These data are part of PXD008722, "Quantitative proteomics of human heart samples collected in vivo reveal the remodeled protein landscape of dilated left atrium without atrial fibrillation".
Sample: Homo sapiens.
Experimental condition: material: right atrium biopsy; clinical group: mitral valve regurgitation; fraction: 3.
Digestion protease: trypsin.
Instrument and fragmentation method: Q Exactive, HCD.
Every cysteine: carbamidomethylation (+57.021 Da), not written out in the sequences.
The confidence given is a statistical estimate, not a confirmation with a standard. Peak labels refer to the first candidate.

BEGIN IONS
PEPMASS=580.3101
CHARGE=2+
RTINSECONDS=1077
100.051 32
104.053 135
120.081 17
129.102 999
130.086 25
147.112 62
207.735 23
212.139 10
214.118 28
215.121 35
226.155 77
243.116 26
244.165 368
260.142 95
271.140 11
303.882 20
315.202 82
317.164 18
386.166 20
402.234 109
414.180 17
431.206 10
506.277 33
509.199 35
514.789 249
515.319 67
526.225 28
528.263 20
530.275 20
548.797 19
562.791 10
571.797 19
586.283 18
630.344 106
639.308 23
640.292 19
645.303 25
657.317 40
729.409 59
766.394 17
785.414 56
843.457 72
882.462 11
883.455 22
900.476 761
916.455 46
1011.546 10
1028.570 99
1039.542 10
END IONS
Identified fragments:
mz,ion
147.112,y1 +K
244.165,y2 +P
315.202,y3 +A
402.234,y4 +S
515.319,y5 +I
630.344,y6 +D
729.409,y7 +V
843.457,y8 +N
900.476,y9 +G
1028.570,y10 +K
514.789,y10^2
260.142,b2 +MK
317.164,b3 +G
431.206,b4 +N
530.275,b5 +V
645.303,b6 +D
916.455,b9 +ISA
129.102,y1-H2O
130.086,y1-NH3
226.155,y2-H2O
882.462,y9-H2O
883.455,y9-NH3
1011.546,y10-NH3
506.277,y10-NH3^2
243.116,b2-NH3
414.180,b4-NH3
571.797,precursor-NH3^2
214.118,internal NV
271.140,internal GNV
386.166,internal GNVD
104.053,imm(M)
Potential peptides:
* MKGNVDISAPK: 0.99
Formula: C49H86N14O16S
Monoisotopic mass: 1158.6067 Da
Precursor error: -0.9 ppm
Bond coverage: 10 of 10
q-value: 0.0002
Organism: Homo sapiens
Measured neutral mass: 1158.606 Da
Order not fixed by the main ion series: none